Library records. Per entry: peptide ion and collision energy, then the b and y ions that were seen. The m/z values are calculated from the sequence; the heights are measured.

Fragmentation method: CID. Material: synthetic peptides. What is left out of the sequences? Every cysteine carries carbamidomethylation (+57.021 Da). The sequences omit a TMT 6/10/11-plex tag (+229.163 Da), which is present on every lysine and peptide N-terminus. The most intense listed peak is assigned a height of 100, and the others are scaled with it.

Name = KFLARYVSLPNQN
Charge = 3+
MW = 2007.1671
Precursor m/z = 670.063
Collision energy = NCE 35
ProductMz;Height;annotation
261.1194;1.0;y2
367.7519;1.0;b2^2
424.2939;2.0;b3^2
472.2150;13.0;y4
537.8630;3.0;b5^2
545.7856;8.0;y9^2
585.2991;2.0;y5
619.3947;7.0;b6^2
712.4449;31.0;b8^2
768.9869;100.0;b9^2
817.5134;2.0;b10^2
874.5348;35.0;b11^2
918.6177;2.0;b4
938.5641;13.0;b12^2

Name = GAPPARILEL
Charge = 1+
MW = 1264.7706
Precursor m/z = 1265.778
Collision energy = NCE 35
ProductMz;Height;annotation
358.2288;3.0;b2
455.2816;2.0;b3
623.3714;5.0;b5
643.4138;3.0;y5
714.4509;1.0;y6
779.4725;16.0;b6
811.5036;2.0;y7
892.5566;5.0;b7
908.5564;41.0;y8
979.5935;9.0;y9
1005.6407;14.0;b8
1134.6832;100.0;b9

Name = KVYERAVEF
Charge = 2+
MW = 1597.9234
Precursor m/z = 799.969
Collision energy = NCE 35
ProductMz;Height;annotation
489.8049;3.0;b4^2
567.8554;20.0;b5^2
587.4281;13.0;b1
603.3740;19.0;b6^2
621.3355;18.0;y5
652.9082;35.0;b7^2
686.4965;6.0;b2
717.4294;100.0;b8^2
750.3781;3.0;y6
849.5599;4.0;b3
913.4414;5.0;y7
978.6024;15.0;b4
1012.5098;8.0;y8
1304.8091;2.0;b7

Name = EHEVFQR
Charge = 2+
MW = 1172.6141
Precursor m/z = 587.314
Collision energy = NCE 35
ProductMz;Height;annotation
175.1190;16.0;y1
303.1775;4.0;y2
339.6821;2.0;y5^2
359.2128;49.0;b1
362.6950;32.0;b4^2
408.2116;10.0;y6^2
436.2292;15.0;b5^2
450.2459;16.0;y3
496.2717;42.0;b2
500.2585;26.0;b6^2
549.3143;100.0;y4
625.3143;93.0;b3
678.3569;22.0;y5
724.3827;63.0;b4
815.4158;79.0;y6
871.4511;46.0;b5
999.5097;52.0;b6

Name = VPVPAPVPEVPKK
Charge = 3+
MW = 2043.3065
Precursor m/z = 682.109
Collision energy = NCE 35
ProductMz;Height;annotation
329.2386;28.7;b1
367.2704;1.1;y2^2
376.2757;24.1;y1
415.7968;13.8;y3^2
426.2914;1.1;b2
465.3311;18.4;y4^2
525.3598;14.9;b3
529.8524;1.1;y5^2
578.3787;64.4;y6^2
622.4125;8.0;b4
693.4497;18.4;b5
711.9579;2.3;y9^2
733.5336;3.4;y2
760.4843;80.5;y10^2
790.5024;2.3;b6
810.0184;2.3;y11^2
830.5864;16.1;y3
835.0263;28.7;b12^2
858.5449;100.0;y12^2
889.5709;27.6;b7
929.6548;5.7;y4
986.6236;2.3;b8
1058.6974;1.1;y5
1115.6663;5.7;b9
1155.7501;17.2;y6
1214.7346;1.1;b10
1351.8713;5.7;y8

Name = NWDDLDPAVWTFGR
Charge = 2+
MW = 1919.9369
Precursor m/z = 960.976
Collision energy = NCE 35
ProductMz;Height;annotation
344.2131;3.0;b1
530.2924;3.0;b2
645.3194;17.0;b3
666.3358;4.0;y5
760.3463;24.0;b4
765.4042;1.0;y6
873.4304;5.0;b5
933.4941;100.0;y8
988.4573;70.0;b6
1048.5210;3.0;y9
1156.5472;3.0;b8
1161.6051;12.0;y10
1255.6156;4.0;b9
1276.6321;9.0;y11
1391.6591;2.0;y12
1577.7383;2.0;y13

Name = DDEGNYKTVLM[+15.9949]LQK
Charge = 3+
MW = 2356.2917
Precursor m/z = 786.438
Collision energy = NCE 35
ProductMz;Height;annotation
376.2757;33.3;y1
460.2241;66.7;b2
504.3343;33.3;y2
617.4184;33.3;y3
640.8298;66.7;b7^2
691.3536;66.7;b8^2
740.8878;100.0;b9^2
764.4538;66.7;y4
797.4299;100.0;b10^2
870.9476;66.7;b11^2
877.5378;33.3;y5
927.4896;33.3;b12^2
949.5447;66.7;y12^2

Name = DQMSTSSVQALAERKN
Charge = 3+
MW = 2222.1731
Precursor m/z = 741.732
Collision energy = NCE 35
ProductMz;Height;annotation
323.7135;34.6;y3^2
345.1971;92.3;b1
423.7534;11.5;y5^2
473.2557;76.9;b2
480.2954;15.4;y6^2
490.3187;34.6;y2
515.8140;19.2;y7^2
579.8433;23.1;y8^2
604.2962;88.4;b3
629.3774;50.0;y9^2
646.4198;19.2;y3
672.8935;34.6;y10^2
691.3282;61.6;b4
716.4095;42.3;y11^2
766.9333;34.6;y12^2
775.4623;15.4;y4
792.3759;46.2;b5
810.4493;80.8;y13^2
846.4995;42.3;y5
867.4381;100.0;b14^2
875.9696;76.9;y14^2
879.4080;34.6;b6
939.9989;100.0;y15^2
959.5836;23.1;y6
966.4400;53.8;b7
1030.6206;26.9;y7
1046.0670;7.7;b15^2
1065.5084;26.9;b8
1158.6792;11.5;y8
1193.5670;19.2;b9
1257.7477;3.8;y9
1264.6041;19.2;b10
1344.7797;3.8;y10
1377.6881;7.7;b11
1448.7252;3.8;b12
1577.7678;23.1;b13

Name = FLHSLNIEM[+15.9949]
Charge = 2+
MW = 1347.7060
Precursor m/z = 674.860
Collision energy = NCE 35
ProductMz;Height;annotation
295.0958;6.0;y2
357.7104;3.0;b4^2
377.2386;2.0;b1
408.1799;3.0;y3
414.2525;2.0;b5^2
471.2740;44.0;b6^2
490.3227;5.0;b2
522.2228;5.0;y4
527.8160;38.0;b7^2
592.3373;100.0;b8^2
627.3816;13.0;b3
635.3069;2.0;y5
714.4136;6.0;b4
722.3389;3.0;y6
827.4977;14.0;b5
859.3978;2.0;y7
941.5406;14.0;b6
1054.6246;27.0;b7
1183.6672;6.0;b8

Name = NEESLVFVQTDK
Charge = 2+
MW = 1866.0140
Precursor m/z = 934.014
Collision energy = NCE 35
ProductMz;Height;annotation
344.2131;1.4;b1
376.2757;23.6;y1
473.2557;5.6;b2
491.3027;4.2;y2
589.8528;2.8;y8^2
592.3503;5.6;y3
602.2983;5.6;b3
633.3688;2.8;y9^2
689.3303;5.6;b4
697.8901;2.8;y10^2
720.4089;5.6;y4
762.4114;5.6;y11^2
802.4144;26.4;b5
819.4774;8.3;y5
901.4828;100.0;b6
966.5458;1.4;y6
1048.5513;5.6;b7
1265.7302;2.8;y9
1376.7260;8.3;b10
1491.7528;6.9;b11
1523.8154;1.4;y11